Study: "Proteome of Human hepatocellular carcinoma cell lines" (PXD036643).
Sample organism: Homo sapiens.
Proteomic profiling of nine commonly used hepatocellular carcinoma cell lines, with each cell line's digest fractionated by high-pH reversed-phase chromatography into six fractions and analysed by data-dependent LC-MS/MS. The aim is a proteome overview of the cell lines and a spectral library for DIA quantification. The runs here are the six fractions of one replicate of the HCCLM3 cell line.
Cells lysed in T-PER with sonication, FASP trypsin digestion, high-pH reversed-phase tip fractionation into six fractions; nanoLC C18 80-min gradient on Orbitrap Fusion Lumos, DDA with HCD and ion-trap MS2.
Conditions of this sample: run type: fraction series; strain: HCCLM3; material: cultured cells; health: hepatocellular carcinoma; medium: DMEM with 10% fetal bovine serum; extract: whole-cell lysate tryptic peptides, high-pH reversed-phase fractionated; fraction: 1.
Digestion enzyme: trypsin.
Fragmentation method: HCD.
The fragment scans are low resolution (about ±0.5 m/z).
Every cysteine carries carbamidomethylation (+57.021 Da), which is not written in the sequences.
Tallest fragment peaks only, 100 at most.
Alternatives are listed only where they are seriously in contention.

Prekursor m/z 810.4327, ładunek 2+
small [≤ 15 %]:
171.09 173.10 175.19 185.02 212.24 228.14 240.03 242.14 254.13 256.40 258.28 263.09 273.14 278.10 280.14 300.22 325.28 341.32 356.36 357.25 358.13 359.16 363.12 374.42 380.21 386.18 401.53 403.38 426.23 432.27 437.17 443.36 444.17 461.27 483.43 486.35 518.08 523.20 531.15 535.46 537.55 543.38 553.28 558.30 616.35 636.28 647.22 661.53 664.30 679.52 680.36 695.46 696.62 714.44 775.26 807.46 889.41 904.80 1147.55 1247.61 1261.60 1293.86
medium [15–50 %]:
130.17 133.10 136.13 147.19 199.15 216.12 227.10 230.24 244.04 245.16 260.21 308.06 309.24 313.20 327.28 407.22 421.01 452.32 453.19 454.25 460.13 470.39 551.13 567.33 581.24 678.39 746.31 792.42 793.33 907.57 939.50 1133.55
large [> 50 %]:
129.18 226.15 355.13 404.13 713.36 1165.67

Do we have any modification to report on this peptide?
No modification to report.

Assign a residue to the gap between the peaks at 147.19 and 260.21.
Observed difference: 113.02. Matching residue: leucine or isoleucine (L/I). Residue mass: 113.08.

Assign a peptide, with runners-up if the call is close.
{"GATPKPEPEPEQVIK": 0.99}

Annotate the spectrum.
129.18 b2, 1165.67 y10, 713.36 y6, 567.33 b11++, 939.50 y8, 147.19 y1, 260.21 y2, 746.31 y13++, 907.57 b9, 470.39 y4-NH3 or y8++, 327.28 b4, 1133.55 b11, 230.24 b3, 359.16 y3, 212.24 b3-H2O, 664.30 b7-NH3, 1293.86 y11, 889.41 b9-H2O, 695.46 y6-H2O, 437.17 b5-H2O, 714.44 y6 isotope, 341.32 y3-H2O or b7++, 616.35 y5, 1261.60 b12

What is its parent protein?
Probable E3 ubiquitin-protein ligase DTX2 (DTX2, Q86UW9), residues 384 to 398.

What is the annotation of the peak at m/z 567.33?
You are looking at b11++ at m/z 567.33, which corresponds to the first 11 residues (GATPKPEPEPE), charge 2+.

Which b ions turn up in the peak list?
b2, b3, b4, b9, b11 and b12.

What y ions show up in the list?
y1, y2, y3, y5, y6, y8, y10, y11 and y13.